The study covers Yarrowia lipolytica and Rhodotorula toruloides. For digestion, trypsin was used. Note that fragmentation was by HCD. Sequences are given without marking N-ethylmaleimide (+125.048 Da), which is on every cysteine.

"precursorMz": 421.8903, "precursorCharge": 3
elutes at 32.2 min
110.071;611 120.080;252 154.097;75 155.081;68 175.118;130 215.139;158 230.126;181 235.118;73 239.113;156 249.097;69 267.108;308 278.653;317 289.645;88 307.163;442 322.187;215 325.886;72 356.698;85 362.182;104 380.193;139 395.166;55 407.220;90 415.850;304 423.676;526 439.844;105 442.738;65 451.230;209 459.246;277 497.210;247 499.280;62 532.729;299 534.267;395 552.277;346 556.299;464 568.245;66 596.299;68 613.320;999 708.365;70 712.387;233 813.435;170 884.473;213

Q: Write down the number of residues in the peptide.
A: The peptide is 11 residues long.

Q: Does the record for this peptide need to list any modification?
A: The answer is no.

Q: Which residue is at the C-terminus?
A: Arginine, written R.

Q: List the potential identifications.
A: HEIATVGPHFR [firm, 99%]

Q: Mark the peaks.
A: 175.118 [y1+], 322.187 [y2+], 459.246 [y3+], 230.126 [y3++], 556.299 [y4+], 278.653 [y4++], 613.320 [y5+], 307.163 [y5++], 712.387 [y6+], 356.698 [y6++], 813.435 [y7+], 407.220 [y7++], 884.473 [y8+], 442.738 [y8++], 499.280 [y9++], 267.108 [b2+], 380.193 [b3+], 451.230 [b4+], 552.277 [b5+], 708.365 [b7+], 596.299 [y5-NH3+], 249.097 [b2-H2O+], 362.182 [b3-H2O+], 534.267 [b5-H2O+], 239.113 [a2+], 155.081 [GP internal], 235.118 [PH internal], 110.071 [imm. H], 120.080 [imm. F]